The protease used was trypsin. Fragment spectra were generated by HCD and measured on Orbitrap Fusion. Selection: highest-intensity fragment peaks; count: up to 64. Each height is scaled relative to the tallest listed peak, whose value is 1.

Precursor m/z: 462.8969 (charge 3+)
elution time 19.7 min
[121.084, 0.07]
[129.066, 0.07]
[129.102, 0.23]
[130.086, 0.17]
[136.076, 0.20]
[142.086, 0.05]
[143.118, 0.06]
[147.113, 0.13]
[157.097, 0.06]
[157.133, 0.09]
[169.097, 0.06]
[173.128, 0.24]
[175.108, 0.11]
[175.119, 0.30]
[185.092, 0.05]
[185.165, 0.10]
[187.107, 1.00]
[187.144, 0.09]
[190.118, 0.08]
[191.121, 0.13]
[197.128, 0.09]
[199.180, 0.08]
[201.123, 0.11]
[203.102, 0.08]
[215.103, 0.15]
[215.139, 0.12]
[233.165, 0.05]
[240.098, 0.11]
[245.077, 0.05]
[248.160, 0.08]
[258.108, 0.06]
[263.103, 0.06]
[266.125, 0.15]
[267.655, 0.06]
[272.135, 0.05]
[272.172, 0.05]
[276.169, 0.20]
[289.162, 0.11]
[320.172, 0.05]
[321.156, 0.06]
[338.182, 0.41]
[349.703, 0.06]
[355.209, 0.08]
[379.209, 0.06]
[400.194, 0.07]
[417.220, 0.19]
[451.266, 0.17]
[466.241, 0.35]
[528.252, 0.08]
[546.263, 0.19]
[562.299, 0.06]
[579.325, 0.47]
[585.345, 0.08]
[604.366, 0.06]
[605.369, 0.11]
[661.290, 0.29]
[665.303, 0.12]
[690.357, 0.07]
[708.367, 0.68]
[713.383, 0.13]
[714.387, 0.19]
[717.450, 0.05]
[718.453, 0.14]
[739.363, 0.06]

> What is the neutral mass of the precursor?
It is 1385.669 Da, since (m/z − 1.00728) × 3 gives that value.

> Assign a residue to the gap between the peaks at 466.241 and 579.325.
The peaks are 113.084 apart, matching leucine or isoleucine (L/I) with residue mass 113.084.

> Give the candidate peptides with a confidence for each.
SIHQIFDEQNR (prob. 99%)

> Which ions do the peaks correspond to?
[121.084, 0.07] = ?
[129.066, 0.07] = ?
[129.102, 0.23] = ?
[130.086, 0.17] = ?
[136.076, 0.20] = ?
[142.086, 0.05] = ?
[143.118, 0.06] = ?
[147.113, 0.13] = ?
[157.097, 0.06] = ?
[157.133, 0.09] = ?
[169.097, 0.06] = ?
[173.128, 0.24] = a2
[175.108, 0.11] = ?
[175.119, 0.30] = y1
[185.092, 0.05] = ?
[185.165, 0.10] = ?
[187.107, 1.00] = ?
[187.144, 0.09] = ?
[190.118, 0.08] = ?
[191.121, 0.13] = ?
[197.128, 0.09] = ?
[199.180, 0.08] = ?
[201.123, 0.11] = b2
[203.102, 0.08] = ?
[215.103, 0.15] = ?
[215.139, 0.12] = ?
[233.165, 0.05] = ?
[240.098, 0.11] = ?
[245.077, 0.05] = ?
[248.160, 0.08] = ?
[258.108, 0.06] = ?
[263.103, 0.06] = ?
[266.125, 0.15] = ?
[267.655, 0.06] = ?
[272.135, 0.05] = y2-NH3
[272.172, 0.05] = ?
[276.169, 0.20] = ?
[289.162, 0.11] = y2
[320.172, 0.05] = b3-H2O
[321.156, 0.06] = ?
[338.182, 0.41] = b3
[349.703, 0.06] = ?
[355.209, 0.08] = ?
[379.209, 0.06] = int. IHQ
[400.194, 0.07] = y3-NH3
[417.220, 0.19] = y3
[451.266, 0.17] = ?
[466.241, 0.35] = b4
[528.252, 0.08] = y4-H2O
[546.263, 0.19] = y4
[562.299, 0.06] = b5-NH3
[579.325, 0.47] = b5
[585.345, 0.08] = ?
[604.366, 0.06] = ?
[605.369, 0.11] = ?
[661.290, 0.29] = y5
[665.303, 0.12] = ?
[690.357, 0.07] = ?
[708.367, 0.68] = ?
[713.383, 0.13] = ?
[714.387, 0.19] = ?
[717.450, 0.05] = ?
[718.453, 0.14] = ?
[739.363, 0.06] = ?

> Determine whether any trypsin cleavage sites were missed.
Missed cleavages: none.

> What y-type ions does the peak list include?
y1, y2, y3, y4 and y5.